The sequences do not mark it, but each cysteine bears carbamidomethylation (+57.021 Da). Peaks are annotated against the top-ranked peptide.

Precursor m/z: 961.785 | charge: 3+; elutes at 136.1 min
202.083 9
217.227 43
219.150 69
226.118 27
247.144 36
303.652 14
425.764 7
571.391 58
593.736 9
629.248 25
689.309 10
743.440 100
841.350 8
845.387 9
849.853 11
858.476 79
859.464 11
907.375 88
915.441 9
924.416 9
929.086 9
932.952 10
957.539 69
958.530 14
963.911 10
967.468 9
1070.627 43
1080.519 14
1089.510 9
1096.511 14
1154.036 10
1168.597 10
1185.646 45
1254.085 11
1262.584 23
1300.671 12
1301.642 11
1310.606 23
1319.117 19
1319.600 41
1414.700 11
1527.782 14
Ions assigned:
743.440  y7
858.476  y8
219.150  a2
957.539  y9
571.391  y5
1185.646  y11
1070.627  y10
247.144  b2
1310.606  y24-NH3^2
1319.117  y24^2
1527.782  y14
1080.519  y20-H2O^2
1300.671  y12
1414.700  y13
1154.036  y21^2
932.952  y17^2
202.083  internal NS
Sequence: VFNSEEEAIEAVLNDDIVDGDVVVVR plus a calcium ion in place of two protons (+37.947 Da), site not determined (confidence 0.40)

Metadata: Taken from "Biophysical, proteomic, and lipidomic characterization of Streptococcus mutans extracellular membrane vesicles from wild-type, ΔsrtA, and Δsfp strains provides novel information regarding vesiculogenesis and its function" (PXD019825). Species of origin: Streptococcus mutans serotype C. Sample conditions: material: cytoplasmic membrane; medium: Terleckyj defined medium; genotype: srtA deletion. Enzymatic digestion was performed using trypsin. Note that the instrument was Q Exactive HF.